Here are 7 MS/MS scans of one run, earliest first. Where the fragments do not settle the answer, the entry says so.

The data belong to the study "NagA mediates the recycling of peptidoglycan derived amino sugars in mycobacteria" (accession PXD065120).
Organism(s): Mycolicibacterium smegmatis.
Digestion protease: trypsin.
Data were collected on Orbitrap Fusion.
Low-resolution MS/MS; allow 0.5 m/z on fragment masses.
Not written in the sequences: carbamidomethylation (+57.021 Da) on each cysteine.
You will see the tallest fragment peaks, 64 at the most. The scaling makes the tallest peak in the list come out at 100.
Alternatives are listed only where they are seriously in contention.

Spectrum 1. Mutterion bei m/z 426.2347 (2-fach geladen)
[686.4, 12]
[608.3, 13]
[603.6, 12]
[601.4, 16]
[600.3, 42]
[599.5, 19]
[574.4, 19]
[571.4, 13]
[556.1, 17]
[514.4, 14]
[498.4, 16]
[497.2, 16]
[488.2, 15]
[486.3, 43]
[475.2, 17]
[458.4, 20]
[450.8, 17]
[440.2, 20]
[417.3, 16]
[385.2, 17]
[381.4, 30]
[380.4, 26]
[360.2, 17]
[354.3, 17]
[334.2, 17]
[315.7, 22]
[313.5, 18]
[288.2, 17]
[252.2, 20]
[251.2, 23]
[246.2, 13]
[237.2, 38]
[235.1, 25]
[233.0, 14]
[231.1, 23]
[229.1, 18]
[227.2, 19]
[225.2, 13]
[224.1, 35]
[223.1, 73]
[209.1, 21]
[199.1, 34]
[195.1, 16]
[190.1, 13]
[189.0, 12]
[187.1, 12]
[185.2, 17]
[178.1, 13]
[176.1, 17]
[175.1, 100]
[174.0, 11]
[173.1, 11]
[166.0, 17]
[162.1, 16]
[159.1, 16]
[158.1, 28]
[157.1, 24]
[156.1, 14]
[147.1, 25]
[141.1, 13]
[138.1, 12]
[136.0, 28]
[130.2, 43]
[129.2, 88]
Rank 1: unidentified

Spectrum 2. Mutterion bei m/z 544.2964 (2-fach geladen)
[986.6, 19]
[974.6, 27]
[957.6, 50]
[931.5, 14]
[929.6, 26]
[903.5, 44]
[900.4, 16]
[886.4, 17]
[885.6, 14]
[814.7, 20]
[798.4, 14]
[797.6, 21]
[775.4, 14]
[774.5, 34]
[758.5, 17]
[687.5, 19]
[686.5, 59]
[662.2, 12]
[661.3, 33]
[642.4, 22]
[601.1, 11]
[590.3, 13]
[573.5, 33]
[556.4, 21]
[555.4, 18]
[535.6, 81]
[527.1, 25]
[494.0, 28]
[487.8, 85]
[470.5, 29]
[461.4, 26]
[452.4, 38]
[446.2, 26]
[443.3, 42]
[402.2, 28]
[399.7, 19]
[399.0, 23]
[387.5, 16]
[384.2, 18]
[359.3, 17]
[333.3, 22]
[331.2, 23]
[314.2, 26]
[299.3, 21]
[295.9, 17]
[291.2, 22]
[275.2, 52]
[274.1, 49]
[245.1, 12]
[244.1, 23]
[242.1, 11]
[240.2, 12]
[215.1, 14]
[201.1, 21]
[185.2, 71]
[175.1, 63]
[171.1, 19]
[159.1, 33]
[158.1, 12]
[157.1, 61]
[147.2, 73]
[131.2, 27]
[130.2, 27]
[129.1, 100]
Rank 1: IGAERDIASR
Estimated confidence: 90%
PTMs: none
Matched intensity: 25%
Explained peaks:
[986.6, 19] unassigned
[974.6, 27] y9
[957.6, 50] unassigned
[931.5, 14] unassigned
[929.6, 26] unassigned
[903.5, 44] unassigned
[900.4, 16] unassigned
[886.4, 17] unassigned
[885.6, 14] unassigned
[814.7, 20] unassigned
[798.4, 14] unassigned
[797.6, 21] unassigned
[775.4, 14] unassigned
[774.5, 34] unassigned
[758.5, 17] unassigned
[687.5, 19] unassigned
[686.5, 59] unassigned
[662.2, 12] unassigned
[661.3, 33] unassigned
[642.4, 22] b6
[601.1, 11] unassigned
[590.3, 13] unassigned
[573.5, 33] unassigned
[556.4, 21] unassigned
[555.4, 18] unassigned
[535.6, 81] precursor-H2O 2+
[527.1, 25] b5
[494.0, 28] unassigned
[487.8, 85] y9 2+
[470.5, 29] unassigned
[461.4, 26] unassigned
[452.4, 38] unassigned
[446.2, 26] y4
[443.3, 42] unassigned
[402.2, 28] unassigned
[399.7, 19] unassigned
[399.0, 23] unassigned
[387.5, 16] unassigned
[384.2, 18] unassigned
[359.3, 17] y6 2+
[333.3, 22] y3
[331.2, 23] unassigned
[314.2, 26] unassigned
[299.3, 21] unassigned
[295.9, 17] unassigned
[291.2, 22] unassigned
[275.2, 52] unassigned
[274.1, 49] unassigned
[245.1, 12] unassigned
[244.1, 23] y2-H2O
[242.1, 11] b3
[240.2, 12] unassigned
[215.1, 14] unassigned
[201.1, 21] unassigned
[185.2, 71] unassigned
[175.1, 63] y1
[171.1, 19] b2
[159.1, 33] unassigned
[158.1, 12] unassigned
[157.1, 61] y1-H2O
[147.2, 73] unassigned
[131.2, 27] unassigned
[130.2, 27] unassigned
[129.1, 100] unassigned

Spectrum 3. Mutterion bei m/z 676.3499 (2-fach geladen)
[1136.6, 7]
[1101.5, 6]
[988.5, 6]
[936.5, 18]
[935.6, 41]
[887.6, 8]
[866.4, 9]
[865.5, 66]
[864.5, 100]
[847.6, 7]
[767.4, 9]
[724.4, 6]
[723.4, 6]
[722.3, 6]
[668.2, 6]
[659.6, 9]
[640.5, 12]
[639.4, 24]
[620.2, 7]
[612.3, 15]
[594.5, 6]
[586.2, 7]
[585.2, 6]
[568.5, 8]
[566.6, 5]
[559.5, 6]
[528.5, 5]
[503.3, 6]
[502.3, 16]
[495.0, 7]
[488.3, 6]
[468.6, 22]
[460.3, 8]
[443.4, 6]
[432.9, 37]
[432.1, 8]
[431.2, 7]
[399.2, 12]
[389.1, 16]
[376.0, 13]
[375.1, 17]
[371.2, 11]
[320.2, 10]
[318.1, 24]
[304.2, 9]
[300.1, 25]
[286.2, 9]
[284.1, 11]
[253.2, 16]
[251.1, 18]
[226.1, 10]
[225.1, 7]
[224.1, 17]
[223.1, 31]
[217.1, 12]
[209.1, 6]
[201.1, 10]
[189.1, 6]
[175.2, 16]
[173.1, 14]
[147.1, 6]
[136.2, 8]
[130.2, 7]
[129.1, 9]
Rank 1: M(ox)VAGLPSPRDHR
Estimated confidence: 25%
Alternative assignments: other [75%]
Explained peaks:
[1136.6, 7] unassigned
[1101.5, 6] unassigned
[988.5, 6] unassigned
[936.5, 18] unassigned
[935.6, 41] unassigned
[887.6, 8] unassigned
[866.4, 9] unassigned
[865.5, 66] y7 13C
[864.5, 100] y7
[847.6, 7] y7-NH3
[767.4, 9] y6
[724.4, 6] unassigned
[723.4, 6] unassigned
[722.3, 6] unassigned
[668.2, 6] unassigned
[659.6, 9] unassigned
[640.5, 12] unassigned
[639.4, 24] unassigned
[620.2, 7] unassigned
[612.3, 15] unassigned
[594.5, 6] unassigned
[586.2, 7] unassigned
[585.2, 6] b6
[568.5, 8] unassigned
[566.6, 5] unassigned
[559.5, 6] unassigned
[528.5, 5] unassigned
[503.3, 6] unassigned
[502.3, 16] unassigned
[495.0, 7] unassigned
[488.3, 6] b5
[468.6, 22] unassigned
[460.3, 8] a5
[443.4, 6] unassigned
[432.9, 37] y7 2+
[432.1, 8] unassigned
[431.2, 7] unassigned
[399.2, 12] unassigned
[389.1, 16] unassigned
[376.0, 13] unassigned
[375.1, 17] b4
[371.2, 11] unassigned
[320.2, 10] unassigned
[318.1, 24] b3
[304.2, 9] unassigned
[300.1, 25] b3-H2O
[286.2, 9] unassigned
[284.1, 11] unassigned
[253.2, 16] unassigned
[251.1, 18] unassigned
[226.1, 10] unassigned
[225.1, 7] unassigned
[224.1, 17] unassigned
[223.1, 31] unassigned
[217.1, 12] unassigned
[209.1, 6] unassigned
[201.1, 10] unassigned
[189.1, 6] unassigned
[175.2, 16] y1
[173.1, 14] unassigned
[147.1, 6] unassigned
[136.2, 8] unassigned
[130.2, 7] unassigned
[129.1, 9] unassigned

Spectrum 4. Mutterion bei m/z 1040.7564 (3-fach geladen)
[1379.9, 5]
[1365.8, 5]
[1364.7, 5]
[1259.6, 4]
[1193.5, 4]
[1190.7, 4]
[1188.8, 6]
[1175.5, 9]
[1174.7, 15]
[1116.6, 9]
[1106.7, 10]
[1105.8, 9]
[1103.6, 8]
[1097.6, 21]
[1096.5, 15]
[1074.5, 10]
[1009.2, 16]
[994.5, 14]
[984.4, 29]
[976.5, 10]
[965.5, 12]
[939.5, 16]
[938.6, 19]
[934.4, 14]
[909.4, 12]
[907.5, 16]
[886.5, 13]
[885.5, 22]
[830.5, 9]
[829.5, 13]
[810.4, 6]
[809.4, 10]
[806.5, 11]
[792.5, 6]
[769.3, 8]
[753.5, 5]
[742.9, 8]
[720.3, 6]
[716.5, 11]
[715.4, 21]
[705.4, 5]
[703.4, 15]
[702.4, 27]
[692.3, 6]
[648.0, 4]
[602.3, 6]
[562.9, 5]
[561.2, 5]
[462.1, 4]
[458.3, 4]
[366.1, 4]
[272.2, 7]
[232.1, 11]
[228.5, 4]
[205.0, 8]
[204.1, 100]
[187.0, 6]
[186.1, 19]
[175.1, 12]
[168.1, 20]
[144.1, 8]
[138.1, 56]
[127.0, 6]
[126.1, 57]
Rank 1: DFSGQHNSYSGQSSSYGEQNSDSHQSSGR
Estimated confidence: 40%
Alternative assignments: other [60%]
Explained peaks:
[1379.9, 5] unassigned
[1365.8, 5] unassigned
[1364.7, 5] unassigned
[1259.6, 4] unassigned
[1193.5, 4] unassigned
[1190.7, 4] unassigned
[1188.8, 6] unassigned
[1175.5, 9] unassigned
[1174.7, 15] unassigned
[1116.6, 9] unassigned
[1106.7, 10] unassigned
[1105.8, 9] unassigned
[1103.6, 8] unassigned
[1097.6, 21] unassigned
[1096.5, 15] unassigned
[1074.5, 10] y10
[1009.2, 16] unassigned
[994.5, 14] unassigned
[984.4, 29] unassigned
[976.5, 10] unassigned
[965.5, 12] unassigned
[939.5, 16] unassigned
[938.6, 19] unassigned
[934.4, 14] unassigned
[909.4, 12] unassigned
[907.5, 16] unassigned
[886.5, 13] unassigned
[885.5, 22] unassigned
[830.5, 9] unassigned
[829.5, 13] unassigned
[810.4, 6] unassigned
[809.4, 10] unassigned
[806.5, 11] unassigned
[792.5, 6] unassigned
[769.3, 8] b7-NH3
[753.5, 5] unassigned
[742.9, 8] unassigned
[720.3, 6] unassigned
[716.5, 11] unassigned
[715.4, 21] unassigned
[705.4, 5] unassigned
[703.4, 15] unassigned
[702.4, 27] unassigned
[692.3, 6] unassigned
[648.0, 4] unassigned
[602.3, 6] unassigned
[562.9, 5] unassigned
[561.2, 5] unassigned
[462.1, 4] unassigned
[458.3, 4] unassigned
[366.1, 4] unassigned
[272.2, 7] unassigned
[232.1, 11] y2
[228.5, 4] unassigned
[205.0, 8] unassigned
[204.1, 100] unassigned
[187.0, 6] unassigned
[186.1, 19] unassigned
[175.1, 12] y1
[168.1, 20] unassigned
[144.1, 8] unassigned
[138.1, 56] unassigned
[127.0, 6] unassigned
[126.1, 57] unassigned

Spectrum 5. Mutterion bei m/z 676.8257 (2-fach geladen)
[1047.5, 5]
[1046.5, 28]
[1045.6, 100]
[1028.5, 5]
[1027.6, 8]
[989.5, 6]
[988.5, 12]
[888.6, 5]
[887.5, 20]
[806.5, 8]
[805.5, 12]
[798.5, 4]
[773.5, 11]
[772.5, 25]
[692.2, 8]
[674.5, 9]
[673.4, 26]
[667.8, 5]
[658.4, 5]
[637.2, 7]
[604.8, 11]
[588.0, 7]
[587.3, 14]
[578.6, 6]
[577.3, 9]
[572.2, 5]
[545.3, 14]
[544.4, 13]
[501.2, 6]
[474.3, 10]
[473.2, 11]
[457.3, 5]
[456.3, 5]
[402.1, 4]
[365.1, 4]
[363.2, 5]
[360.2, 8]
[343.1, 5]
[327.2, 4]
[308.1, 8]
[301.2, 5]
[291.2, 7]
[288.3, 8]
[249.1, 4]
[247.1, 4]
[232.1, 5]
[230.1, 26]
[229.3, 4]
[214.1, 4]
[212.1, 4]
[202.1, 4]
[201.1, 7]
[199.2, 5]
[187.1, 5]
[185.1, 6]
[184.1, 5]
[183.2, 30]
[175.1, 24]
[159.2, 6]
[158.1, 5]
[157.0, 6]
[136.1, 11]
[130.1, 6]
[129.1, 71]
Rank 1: QYQQLSVDDTR
Estimated confidence: 60%
Alternative assignments: other [40%]
Explained peaks:
[1047.5, 5] unassigned
[1046.5, 28] unassigned
[1045.6, 100] unassigned
[1028.5, 5] unassigned
[1027.6, 8] unassigned
[989.5, 6] unassigned
[988.5, 12] unassigned
[888.6, 5] unassigned
[887.5, 20] unassigned
[806.5, 8] unassigned
[805.5, 12] y7
[798.5, 4] unassigned
[773.5, 11] unassigned
[772.5, 25] unassigned
[692.2, 8] y6
[674.5, 9] unassigned
[673.4, 26] unassigned
[667.8, 5] precursor-H2O 2+
[658.4, 5] unassigned
[637.2, 7] unassigned
[604.8, 11] unassigned
[588.0, 7] unassigned
[587.3, 14] y5-H2O
[578.6, 6] unassigned
[577.3, 9] unassigned
[572.2, 5] unassigned
[545.3, 14] unassigned
[544.4, 13] unassigned
[501.2, 6] unassigned
[474.3, 10] unassigned
[473.2, 11] unassigned
[457.3, 5] unassigned
[456.3, 5] unassigned
[402.1, 4] b3-H2O
[365.1, 4] unassigned
[363.2, 5] unassigned
[360.2, 8] unassigned
[343.1, 5] unassigned
[327.2, 4] unassigned
[308.1, 8] unassigned
[301.2, 5] unassigned
[291.2, 7] unassigned
[288.3, 8] unassigned
[249.1, 4] unassigned
[247.1, 4] unassigned
[232.1, 5] unassigned
[230.1, 26] unassigned
[229.3, 4] unassigned
[214.1, 4] unassigned
[212.1, 4] unassigned
[202.1, 4] unassigned
[201.1, 7] unassigned
[199.2, 5] unassigned
[187.1, 5] unassigned
[185.1, 6] unassigned
[184.1, 5] unassigned
[183.2, 30] unassigned
[175.1, 24] y1
[159.2, 6] unassigned
[158.1, 5] unassigned
[157.0, 6] y1-H2O
[136.1, 11] Y immonium
[130.1, 6] unassigned
[129.1, 71] unassigned

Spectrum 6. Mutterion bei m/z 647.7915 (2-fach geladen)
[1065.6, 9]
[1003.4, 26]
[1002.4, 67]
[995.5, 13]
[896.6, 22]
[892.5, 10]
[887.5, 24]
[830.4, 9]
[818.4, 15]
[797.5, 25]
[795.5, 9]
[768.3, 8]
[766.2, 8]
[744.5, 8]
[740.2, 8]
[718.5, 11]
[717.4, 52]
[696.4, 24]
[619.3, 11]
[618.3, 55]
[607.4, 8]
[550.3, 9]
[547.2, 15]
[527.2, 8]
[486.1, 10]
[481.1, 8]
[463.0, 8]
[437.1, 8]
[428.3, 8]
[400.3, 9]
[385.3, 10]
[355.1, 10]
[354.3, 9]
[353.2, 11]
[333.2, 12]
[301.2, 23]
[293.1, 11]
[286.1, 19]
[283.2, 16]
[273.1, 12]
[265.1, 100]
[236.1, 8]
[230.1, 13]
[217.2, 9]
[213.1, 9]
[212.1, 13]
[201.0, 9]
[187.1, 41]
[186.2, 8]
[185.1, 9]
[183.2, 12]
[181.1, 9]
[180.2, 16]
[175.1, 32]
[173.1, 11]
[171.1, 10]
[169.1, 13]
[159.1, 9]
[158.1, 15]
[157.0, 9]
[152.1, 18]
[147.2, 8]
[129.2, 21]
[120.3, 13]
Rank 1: no peptide assigned

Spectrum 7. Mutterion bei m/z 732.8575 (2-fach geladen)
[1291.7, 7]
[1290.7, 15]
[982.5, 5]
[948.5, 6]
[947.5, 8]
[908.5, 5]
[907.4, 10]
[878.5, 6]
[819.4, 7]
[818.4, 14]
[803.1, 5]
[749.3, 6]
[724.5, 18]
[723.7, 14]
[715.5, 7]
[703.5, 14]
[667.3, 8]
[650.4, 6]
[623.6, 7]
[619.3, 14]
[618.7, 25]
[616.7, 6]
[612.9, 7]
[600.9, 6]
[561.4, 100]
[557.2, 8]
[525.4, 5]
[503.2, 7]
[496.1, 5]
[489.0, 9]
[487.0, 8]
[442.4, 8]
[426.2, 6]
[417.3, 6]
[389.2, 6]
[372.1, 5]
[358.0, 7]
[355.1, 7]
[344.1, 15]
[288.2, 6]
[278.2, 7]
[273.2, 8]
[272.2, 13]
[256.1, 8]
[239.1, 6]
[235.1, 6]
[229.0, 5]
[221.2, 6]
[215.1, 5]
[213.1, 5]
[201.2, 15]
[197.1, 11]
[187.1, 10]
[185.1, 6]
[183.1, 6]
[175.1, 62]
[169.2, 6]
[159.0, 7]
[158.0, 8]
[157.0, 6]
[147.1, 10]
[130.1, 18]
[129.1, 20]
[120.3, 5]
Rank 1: IDDFRDLNSVDR
Estimated confidence: 90%
PTMs: none
Matched intensity: 49%
From protein: 23s ribosomal RNA methyltransferase (MSMEG_5687, A0R432)
Protein positions: 17-28
Explained peaks:
[1291.7, 7] b11 13C
[1290.7, 15] b11
[982.5, 5] unassigned
[948.5, 6] unassigned
[947.5, 8] unassigned
[908.5, 5] unassigned
[907.4, 10] unassigned
[878.5, 6] unassigned
[819.4, 7] y7 13C
[818.4, 14] y7
[803.1, 5] unassigned
[749.3, 6] unassigned
[724.5, 18] unassigned
[723.7, 14] precursor-H2O 2+
[715.5, 7] unassigned
[703.5, 14] y6
[667.3, 8] unassigned
[650.4, 6] unassigned
[623.6, 7] unassigned
[619.3, 14] a5
[618.7, 25] y10 2+
[616.7, 6] unassigned
[612.9, 7] unassigned
[600.9, 6] unassigned
[561.4, 100] y9 2+
[557.2, 8] unassigned
[525.4, 5] unassigned
[503.2, 7] unassigned
[496.1, 5] unassigned
[489.0, 9] unassigned
[487.0, 8] unassigned
[442.4, 8] unassigned
[426.2, 6] unassigned
[417.3, 6] unassigned
[389.2, 6] y3
[372.1, 5] unassigned
[358.0, 7] unassigned
[355.1, 7] unassigned
[344.1, 15] b3
[288.2, 6] unassigned
[278.2, 7] unassigned
[273.2, 8] unassigned
[272.2, 13] y2-H2O
[256.1, 8] unassigned
[239.1, 6] unassigned
[235.1, 6] unassigned
[229.0, 5] b2
[221.2, 6] unassigned
[215.1, 5] unassigned
[213.1, 5] unassigned
[201.2, 15] a2
[197.1, 11] unassigned
[187.1, 10] unassigned
[185.1, 6] unassigned
[183.1, 6] unassigned
[175.1, 62] y1
[169.2, 6] unassigned
[159.0, 7] unassigned
[158.0, 8] unassigned
[157.0, 6] y1-H2O
[147.1, 10] unassigned
[130.1, 18] unassigned
[129.1, 20] unassigned
[120.3, 5] F immonium